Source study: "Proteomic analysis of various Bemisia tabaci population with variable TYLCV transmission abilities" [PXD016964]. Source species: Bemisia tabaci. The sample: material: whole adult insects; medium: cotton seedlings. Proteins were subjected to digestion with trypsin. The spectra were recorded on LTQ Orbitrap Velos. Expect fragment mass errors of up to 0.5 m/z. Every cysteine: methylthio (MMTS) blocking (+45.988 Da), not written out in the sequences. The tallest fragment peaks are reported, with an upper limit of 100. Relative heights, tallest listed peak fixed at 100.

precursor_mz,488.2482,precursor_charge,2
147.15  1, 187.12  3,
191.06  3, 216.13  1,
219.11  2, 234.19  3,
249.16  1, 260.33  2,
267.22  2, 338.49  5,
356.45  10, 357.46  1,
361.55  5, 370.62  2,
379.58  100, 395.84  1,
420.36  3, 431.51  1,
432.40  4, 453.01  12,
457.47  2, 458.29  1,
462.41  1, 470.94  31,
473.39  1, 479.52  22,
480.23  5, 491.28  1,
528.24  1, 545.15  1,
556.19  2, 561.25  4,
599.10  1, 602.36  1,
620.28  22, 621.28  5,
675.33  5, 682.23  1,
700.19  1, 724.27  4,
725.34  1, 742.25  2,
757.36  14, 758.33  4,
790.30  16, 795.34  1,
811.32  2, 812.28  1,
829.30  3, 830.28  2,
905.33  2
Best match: AFHEASVSK (firm)
Modified residues: none
Elemental formula: C43H66N12O14
Monoisotopic mass: 974.4821 Da
Precursor error: -0.3 ppm
Share of listed intensity explained: 65%
Bonds covered: 6 of 8
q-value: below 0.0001
Protein's organism: Bemisia tabaci
Precursor neutral mass: 974.482 Da
Peak assignments:
a2: 191.06
y2: 234.19
b3: 356.45
b3 isotope: 357.46
y7++: 379.58
y4: 420.36
y8++: 453.01
prec-H2O++: 479.52
b5: 556.19
y6: 620.28
y6 isotope: 621.28
b7-H2O: 724.27
b7-H2O isotope: 725.34
y7: 757.36
y7 isotope: 758.33
b8: 829.30
b8 isotope: 830.28